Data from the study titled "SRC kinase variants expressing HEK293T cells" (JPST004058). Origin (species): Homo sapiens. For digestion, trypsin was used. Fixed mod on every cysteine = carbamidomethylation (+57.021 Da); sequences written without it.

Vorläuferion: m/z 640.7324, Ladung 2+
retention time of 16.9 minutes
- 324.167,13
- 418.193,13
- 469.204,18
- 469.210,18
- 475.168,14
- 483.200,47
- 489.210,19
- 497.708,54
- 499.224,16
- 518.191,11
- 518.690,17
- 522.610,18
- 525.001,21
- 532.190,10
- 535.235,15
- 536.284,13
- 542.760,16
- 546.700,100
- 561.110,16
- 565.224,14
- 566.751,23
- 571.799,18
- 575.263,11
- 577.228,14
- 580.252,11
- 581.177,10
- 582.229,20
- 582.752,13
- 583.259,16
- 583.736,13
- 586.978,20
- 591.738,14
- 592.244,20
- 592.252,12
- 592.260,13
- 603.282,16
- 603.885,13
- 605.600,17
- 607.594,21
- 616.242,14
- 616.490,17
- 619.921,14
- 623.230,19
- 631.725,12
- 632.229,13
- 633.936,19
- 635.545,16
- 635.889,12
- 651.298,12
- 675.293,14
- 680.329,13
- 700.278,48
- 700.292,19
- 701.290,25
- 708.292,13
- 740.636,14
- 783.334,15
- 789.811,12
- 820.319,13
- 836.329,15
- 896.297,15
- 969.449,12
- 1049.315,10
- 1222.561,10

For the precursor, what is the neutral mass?
The neutral mass is 1279.450 Da, from (m/z − 1.00728) × 2.

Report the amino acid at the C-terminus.
Arginine (R)

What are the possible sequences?
GMGPGT(ph)PAGY(ph)GR
Conf.: 0.99
Other candidates: none found

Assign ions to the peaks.
y(9)-H3PO4++ at 469.204; y(3)+ at 475.168; b(6)-H3PO4+ at 483.200; y(10)-H3PO4++ at 497.708; y(9)++ at 518.191; y(4)+ at 532.190; y(10)++ at 546.700; b(7)-H3PO4+ at 580.252; b(6)+ at 581.177; precursor-H3PO4++ at 591.738; precursor-H3PO4++ iso1 at 592.244; precursor-H2O++ at 631.725; precursor-H2O++ iso1 at 632.229; b(8)-H3PO4+ at 651.298; y(6)+ at 700.278; b(10)+ at 1049.315

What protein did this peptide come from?
Splicing factor, proline- and glutamine-rich (SFPQ, P23246), residues 682 to 693.

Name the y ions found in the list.
y3, y4, y6, y9 and y10.

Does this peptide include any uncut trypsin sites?
The peptide contains none.